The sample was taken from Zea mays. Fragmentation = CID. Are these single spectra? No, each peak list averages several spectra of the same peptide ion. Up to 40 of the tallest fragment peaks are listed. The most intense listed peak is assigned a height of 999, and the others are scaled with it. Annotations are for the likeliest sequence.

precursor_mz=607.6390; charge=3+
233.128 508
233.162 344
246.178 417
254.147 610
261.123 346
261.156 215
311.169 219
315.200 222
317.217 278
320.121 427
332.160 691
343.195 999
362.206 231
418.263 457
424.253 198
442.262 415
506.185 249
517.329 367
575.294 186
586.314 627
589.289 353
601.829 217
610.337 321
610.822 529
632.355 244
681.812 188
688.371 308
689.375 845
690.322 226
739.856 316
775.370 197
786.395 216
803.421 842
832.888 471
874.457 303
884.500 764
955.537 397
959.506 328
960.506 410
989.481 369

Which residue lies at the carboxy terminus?
It is lysine (K).

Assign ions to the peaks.
246.178: y2 +VK, 317.217: y3 +A, 418.263: y4 +T, 517.329: y5 +V, 632.355: y6 +D, 689.375: y7 +G, 803.421: y8 +N, 874.457: y9 +A, 989.481: y10 +D, 690.322: y14++, 739.856: y15++ +V, 775.370: y16++ +A, 343.195: b4, 442.262: b5 +V, 786.395: y8-NH3, 681.812: y14-NH3++, 254.147: b3-H2O, 424.253: b5-H2O, 315.200: a4, 320.121: internal GFD

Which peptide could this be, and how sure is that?
GTLAVGFDADANGDVTAVK (99%)

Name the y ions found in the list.
y2, y3, y4, y5, y6, y7, y8, y9, y10, y14, y15 and y16.

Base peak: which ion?
The peak at m/z 343.195 is the ion b4, which here means the first 4 residues (GTLA), charge 1+.

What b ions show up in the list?
b4 and b5.

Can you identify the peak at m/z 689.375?
The peak at m/z 689.375 is assigned to y7, which represents the last 7 residues (GDVTAVK), charge 1+.